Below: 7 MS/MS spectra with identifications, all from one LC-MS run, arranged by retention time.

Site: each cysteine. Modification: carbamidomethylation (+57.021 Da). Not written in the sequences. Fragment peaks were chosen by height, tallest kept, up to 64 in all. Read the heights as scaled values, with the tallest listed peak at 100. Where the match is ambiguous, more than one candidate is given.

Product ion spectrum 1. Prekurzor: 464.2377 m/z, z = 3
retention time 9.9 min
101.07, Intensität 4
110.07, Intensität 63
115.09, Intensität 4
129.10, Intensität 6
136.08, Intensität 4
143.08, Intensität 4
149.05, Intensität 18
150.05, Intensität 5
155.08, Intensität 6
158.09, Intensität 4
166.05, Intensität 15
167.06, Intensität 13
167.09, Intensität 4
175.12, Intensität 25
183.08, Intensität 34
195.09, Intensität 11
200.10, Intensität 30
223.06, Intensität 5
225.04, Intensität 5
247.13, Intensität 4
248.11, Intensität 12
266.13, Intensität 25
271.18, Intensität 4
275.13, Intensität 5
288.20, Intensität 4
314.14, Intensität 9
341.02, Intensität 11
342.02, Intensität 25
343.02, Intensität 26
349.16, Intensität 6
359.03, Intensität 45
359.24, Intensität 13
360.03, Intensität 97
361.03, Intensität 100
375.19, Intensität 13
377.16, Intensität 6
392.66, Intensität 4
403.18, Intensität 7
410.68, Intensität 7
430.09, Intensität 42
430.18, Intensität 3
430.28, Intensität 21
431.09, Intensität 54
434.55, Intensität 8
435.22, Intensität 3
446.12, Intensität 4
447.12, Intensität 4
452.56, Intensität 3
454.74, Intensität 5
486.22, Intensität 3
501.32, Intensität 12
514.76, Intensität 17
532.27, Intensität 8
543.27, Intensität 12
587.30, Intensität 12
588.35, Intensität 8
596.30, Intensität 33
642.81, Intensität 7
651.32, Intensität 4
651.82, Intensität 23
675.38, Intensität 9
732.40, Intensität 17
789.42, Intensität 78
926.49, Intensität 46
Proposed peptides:
1) AQAGHHGGSSAAALR (confidence 99%)
Ions assigned: {"175.12": "y1", "288.20": "y2", "359.24": "y3", "430.28": "y4", "501.32": "y5", "675.38": "y7", "732.40": "y8", "789.42": "y9", "926.49": "y10", "532.27": "y11++", "596.30": "y13++", "200.10": "b2", "158.09": "y1-NH3", "271.18": "y2-NH3", "454.74": "y10-H2O++", "587.30": "y13-H2O++", "651.32": "y14-H2O++", "651.82": "y14-NH3++", "183.08": "b2-NH3", "115.09": "int. AA-CO", "143.08": "int. AA", "167.09": "int. GH-CO", "195.09": "int. GH", "247.13": "int. HH-CO", "266.13": "int. AGH", "275.13": "int. HH", "403.18": "int. AGHH", "101.07": "imm(Q)", "110.07": "imm(H)"}

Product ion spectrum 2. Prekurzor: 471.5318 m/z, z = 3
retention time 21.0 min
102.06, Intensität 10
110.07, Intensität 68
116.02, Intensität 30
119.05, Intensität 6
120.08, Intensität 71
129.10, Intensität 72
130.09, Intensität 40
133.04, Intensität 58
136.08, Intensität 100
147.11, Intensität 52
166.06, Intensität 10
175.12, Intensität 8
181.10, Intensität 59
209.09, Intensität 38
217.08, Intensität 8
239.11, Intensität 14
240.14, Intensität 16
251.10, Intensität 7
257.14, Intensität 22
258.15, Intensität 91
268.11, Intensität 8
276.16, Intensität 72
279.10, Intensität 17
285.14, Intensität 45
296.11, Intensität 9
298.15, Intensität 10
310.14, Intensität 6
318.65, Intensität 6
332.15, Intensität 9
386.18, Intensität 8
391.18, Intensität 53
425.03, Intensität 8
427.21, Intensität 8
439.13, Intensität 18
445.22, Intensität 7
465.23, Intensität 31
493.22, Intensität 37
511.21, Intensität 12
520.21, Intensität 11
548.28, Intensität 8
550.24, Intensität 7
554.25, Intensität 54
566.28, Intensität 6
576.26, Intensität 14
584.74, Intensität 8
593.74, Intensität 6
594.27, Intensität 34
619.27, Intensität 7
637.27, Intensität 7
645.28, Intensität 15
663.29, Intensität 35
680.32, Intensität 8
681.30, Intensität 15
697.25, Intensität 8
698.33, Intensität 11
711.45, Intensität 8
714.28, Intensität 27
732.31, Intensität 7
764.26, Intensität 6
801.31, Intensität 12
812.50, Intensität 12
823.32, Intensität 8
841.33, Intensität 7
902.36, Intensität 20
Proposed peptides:
1) EPFHTSCYDEK (confidence 99%)
Ions assigned: {"147.11": "y1", "276.16": "y2", "391.18": "y3", "554.25": "y4", "714.28": "y5", "801.31": "y6", "902.36": "y7", "520.21": "y8++", "593.74": "y9++", "129.10": "y1-H2O", "130.09": "y1-NH3", "258.15": "y2-H2O", "697.25": "y5-NH3", "511.21": "y8-H2O++", "584.74": "y9-H2O++", "209.09": "b2-H2O", "493.22": "b4-H2O", "594.27": "b5-H2O", "681.30": "b6-H2O", "841.33": "b7-H2O", "102.06": "a1", "239.11": "int. HT", "257.14": "int. FH-CO", "285.14": "int. FH", "386.18": "int. FHT", "439.13": "int. CYD", "110.07": "imm(H)", "120.08": "imm(F)", "133.04": "imm(C(cam))", "136.08": "imm(Y)"}

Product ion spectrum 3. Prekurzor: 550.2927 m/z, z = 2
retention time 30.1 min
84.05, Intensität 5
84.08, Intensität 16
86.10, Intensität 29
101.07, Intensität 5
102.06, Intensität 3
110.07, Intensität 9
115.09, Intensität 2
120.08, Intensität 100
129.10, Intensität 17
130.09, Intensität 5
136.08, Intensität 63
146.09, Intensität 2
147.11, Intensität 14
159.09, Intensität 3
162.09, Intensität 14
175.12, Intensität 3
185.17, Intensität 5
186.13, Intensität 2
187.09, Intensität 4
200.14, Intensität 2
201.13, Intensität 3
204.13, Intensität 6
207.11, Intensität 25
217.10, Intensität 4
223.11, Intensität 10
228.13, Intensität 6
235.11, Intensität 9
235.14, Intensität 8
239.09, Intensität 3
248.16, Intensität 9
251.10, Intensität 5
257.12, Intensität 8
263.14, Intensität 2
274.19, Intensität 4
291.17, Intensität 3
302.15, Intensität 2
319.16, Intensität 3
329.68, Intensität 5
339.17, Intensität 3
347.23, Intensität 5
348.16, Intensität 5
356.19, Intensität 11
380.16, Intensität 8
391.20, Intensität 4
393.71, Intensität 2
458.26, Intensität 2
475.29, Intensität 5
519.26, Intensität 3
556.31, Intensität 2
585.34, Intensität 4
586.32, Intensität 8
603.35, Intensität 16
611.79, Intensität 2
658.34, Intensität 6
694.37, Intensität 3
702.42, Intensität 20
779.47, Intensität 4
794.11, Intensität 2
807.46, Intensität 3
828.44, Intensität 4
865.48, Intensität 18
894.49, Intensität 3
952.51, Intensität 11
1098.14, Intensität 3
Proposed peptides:
1) FSYVQQVTK (confidence 99%)
Ions assigned: {"147.11": "y1", "248.16": "y2", "347.23": "y3", "475.29": "y4", "603.35": "y5", "702.42": "y6", "865.48": "y7", "952.51": "y8", "235.11": "b2", "129.10": "y1-H2O", "130.09": "y1-NH3", "458.26": "y4-NH3", "585.34": "y5-H2O", "586.32": "y5-NH3", "217.10": "b2-H2O", "380.16": "b3-H2O", "207.11": "a2", "200.14": "int. VQ-CO", "201.13": "int. VT", "223.11": "int. SY-CO", "228.13": "int. VQ", "235.14": "int. YV-CO", "251.10": "int. SY", "257.12": "int. QQ", "263.14": "int. YV", "356.19": "int. VQQ", "391.20": "int. YVQ", "519.26": "int. YVQQ", "84.05": "imm(Q-NH3)", "84.08": "imm(K-NH3)", "101.07": "imm(Q)", "120.08": "imm(F)", "136.08": "imm(Y)"}

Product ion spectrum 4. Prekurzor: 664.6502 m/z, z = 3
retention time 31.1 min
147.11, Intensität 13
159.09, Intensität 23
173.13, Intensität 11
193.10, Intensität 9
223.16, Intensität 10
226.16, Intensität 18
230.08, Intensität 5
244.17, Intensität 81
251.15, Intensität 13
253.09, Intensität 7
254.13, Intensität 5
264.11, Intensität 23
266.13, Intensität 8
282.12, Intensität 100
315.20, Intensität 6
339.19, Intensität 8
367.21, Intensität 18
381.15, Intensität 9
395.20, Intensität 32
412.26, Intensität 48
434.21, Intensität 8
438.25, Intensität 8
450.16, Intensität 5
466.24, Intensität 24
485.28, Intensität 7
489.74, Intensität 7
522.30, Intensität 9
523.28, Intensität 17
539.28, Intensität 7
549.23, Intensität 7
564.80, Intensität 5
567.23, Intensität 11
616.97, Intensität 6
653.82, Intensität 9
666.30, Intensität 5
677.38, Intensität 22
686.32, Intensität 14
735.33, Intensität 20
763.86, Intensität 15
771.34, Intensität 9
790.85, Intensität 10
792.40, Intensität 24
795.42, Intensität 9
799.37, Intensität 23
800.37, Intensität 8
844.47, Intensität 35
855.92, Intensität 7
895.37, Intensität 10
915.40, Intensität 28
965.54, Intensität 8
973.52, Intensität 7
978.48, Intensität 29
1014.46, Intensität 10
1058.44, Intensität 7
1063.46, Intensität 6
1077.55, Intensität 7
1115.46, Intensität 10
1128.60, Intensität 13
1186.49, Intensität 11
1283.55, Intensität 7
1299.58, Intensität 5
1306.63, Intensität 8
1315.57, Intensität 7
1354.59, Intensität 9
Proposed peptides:
1) SGHLAGYGGDVWDHQPAPK (confidence 99%)
Ions assigned: {"147.11": "y1", "244.17": "y2", "315.20": "y3", "412.26": "y4", "677.38": "y6", "339.19": "y6++", "792.40": "y7", "978.48": "y8", "489.74": "y8++", "1077.55": "y9", "539.28": "y9++", "653.82": "y12++", "763.86": "y14++", "799.37": "y15++", "855.92": "y16++", "282.12": "b3", "395.20": "b4", "466.24": "b5", "686.32": "b7", "800.37": "b9", "915.40": "b10", "1014.46": "b11", "1315.57": "b13", "790.85": "b15++", "226.16": "y2-H2O", "264.11": "b3-H2O", "254.13": "a3", "367.21": "a4", "438.25": "a5", "223.16": "int. HL-CO", "230.08": "int. GGD", "251.15": "int. HL", "253.09": "int. DH", "266.13": "int. HQ", "381.15": "int. DHQ", "434.21": "int. HQPA", "567.23": "int. WDHQ", "159.09": "imm(W)"}

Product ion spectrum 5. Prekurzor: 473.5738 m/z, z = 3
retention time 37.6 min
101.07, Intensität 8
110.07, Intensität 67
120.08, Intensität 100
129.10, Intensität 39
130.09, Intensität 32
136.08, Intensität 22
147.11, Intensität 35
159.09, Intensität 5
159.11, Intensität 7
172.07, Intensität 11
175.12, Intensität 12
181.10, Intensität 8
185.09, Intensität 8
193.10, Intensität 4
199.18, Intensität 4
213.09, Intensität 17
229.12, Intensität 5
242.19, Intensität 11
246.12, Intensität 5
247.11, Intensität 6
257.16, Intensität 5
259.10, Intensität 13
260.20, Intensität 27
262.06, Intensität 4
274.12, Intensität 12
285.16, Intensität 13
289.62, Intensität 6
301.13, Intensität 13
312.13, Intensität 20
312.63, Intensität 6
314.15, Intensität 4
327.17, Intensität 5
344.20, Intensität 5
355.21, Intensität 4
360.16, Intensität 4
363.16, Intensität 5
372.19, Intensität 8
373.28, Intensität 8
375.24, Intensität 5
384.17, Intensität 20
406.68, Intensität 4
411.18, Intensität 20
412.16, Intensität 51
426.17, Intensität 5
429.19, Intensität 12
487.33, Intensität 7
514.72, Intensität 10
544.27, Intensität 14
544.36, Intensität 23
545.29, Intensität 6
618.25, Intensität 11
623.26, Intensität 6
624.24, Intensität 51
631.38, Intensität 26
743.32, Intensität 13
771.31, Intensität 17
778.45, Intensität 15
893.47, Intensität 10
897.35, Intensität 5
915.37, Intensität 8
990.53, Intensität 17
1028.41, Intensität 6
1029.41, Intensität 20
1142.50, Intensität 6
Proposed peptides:
1) QYHPDFSGNILK (confidence 99%)
Ions assigned: {"147.11": "y1", "260.20": "y2", "373.28": "y3", "487.33": "y4", "631.38": "y6", "778.45": "y7", "893.47": "y8", "990.53": "y9", "429.19": "b3", "129.10": "y1-H2O", "130.09": "y1-NH3", "242.19": "y2-H2O", "274.12": "b2-H2O", "411.18": "b3-H2O", "412.16": "b3-NH3", "623.26": "b5-H2O", "624.24": "b5-NH3", "312.13": "b5-H2O++", "312.63": "b5-NH3++", "771.31": "b6-NH3", "915.37": "b8-NH3", "1028.41": "b9-H2O", "1029.41": "b9-NH3", "514.72": "b9-H2O++", "1142.50": "b10-NH3", "101.07": "a1", "172.07": "int. GN", "185.09": "int. PD-CO", "213.09": "int. PD", "259.10": "int. SGN", "285.16": "int. GNI", "301.13": "int. YH", "360.16": "int. PDF", "372.19": "int. SGNI", "110.07": "imm(H)", "120.08": "imm(F)", "136.08": "imm(Y)"}

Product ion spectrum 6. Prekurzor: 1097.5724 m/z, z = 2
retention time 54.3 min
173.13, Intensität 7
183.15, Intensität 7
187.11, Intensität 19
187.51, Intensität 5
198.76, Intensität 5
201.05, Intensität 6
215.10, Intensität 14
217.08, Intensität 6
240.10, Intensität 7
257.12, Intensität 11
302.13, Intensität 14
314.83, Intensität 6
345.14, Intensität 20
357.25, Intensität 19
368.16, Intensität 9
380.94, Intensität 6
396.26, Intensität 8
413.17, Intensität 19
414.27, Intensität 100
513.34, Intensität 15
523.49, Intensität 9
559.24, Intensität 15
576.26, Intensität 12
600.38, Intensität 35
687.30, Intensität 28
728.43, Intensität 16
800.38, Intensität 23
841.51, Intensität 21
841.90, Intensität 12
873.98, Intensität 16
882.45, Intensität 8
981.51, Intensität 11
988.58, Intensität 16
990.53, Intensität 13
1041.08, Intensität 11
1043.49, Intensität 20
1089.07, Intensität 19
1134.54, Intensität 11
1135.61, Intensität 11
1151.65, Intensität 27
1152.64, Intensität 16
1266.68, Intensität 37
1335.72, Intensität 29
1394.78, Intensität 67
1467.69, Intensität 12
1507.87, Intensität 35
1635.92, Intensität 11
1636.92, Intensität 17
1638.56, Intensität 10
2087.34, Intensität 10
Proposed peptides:
1) DVSEQQIKDYFIQSVGPIK (confidence 99%)
Ions assigned: {"357.25": "y3", "414.27": "y4", "513.34": "y5", "600.38": "y6", "728.43": "y7", "841.51": "y8", "988.58": "y9", "1151.65": "y10", "1266.68": "y11", "1394.78": "y12", "1507.87": "y13", "1635.92": "y14", "990.53": "y17++", "215.10": "b2", "302.13": "b3", "559.24": "b5", "687.30": "b6", "800.38": "b7", "1043.49": "b9", "396.26": "y4-H2O", "873.98": "y15-NH3++", "981.51": "y17-H2O++", "413.17": "b4-H2O", "187.11": "a2", "1089.07": "prec-NH3++", "217.08": "int. SE", "257.12": "int. QQ", "345.14": "int. SEQ", "1636.92": "y14 isotope"}

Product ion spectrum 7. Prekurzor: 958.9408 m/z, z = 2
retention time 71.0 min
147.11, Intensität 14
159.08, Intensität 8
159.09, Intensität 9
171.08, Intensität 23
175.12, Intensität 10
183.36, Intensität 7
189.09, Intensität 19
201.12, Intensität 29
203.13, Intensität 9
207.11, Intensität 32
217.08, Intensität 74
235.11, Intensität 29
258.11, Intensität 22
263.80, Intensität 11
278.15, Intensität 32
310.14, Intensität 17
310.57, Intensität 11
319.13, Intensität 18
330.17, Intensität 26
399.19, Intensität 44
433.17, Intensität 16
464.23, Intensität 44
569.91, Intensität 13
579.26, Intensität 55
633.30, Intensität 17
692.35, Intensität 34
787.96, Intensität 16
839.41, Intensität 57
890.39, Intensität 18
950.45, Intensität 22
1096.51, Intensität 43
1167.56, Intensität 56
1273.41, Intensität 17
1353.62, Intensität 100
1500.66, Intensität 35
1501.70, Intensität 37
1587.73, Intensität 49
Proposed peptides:
1) TDISFGEAEQFLDWMK (confidence 99%)
Ions assigned: {"147.11": "y1", "278.15": "y2", "464.23": "y3", "579.26": "y4", "692.35": "y5", "839.41": "y6", "1096.51": "y8", "1167.56": "y9", "1353.62": "y11", "1500.66": "y12", "1587.73": "y13", "217.08": "b2", "330.17": "b3", "950.45": "y7-NH3", "399.19": "b4-H2O", "189.09": "a2", "201.12": "int. IS", "207.11": "int. SF-CO", "235.11": "int. SF", "258.11": "int. EQ", "159.09": "imm(W)"}

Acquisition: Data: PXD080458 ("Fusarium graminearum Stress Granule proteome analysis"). The sample material stems from Fusarium graminearum. Experimental condition: extract: stress granule-enriched fraction. The protease used was trypsin. Data were collected on Q Exactive.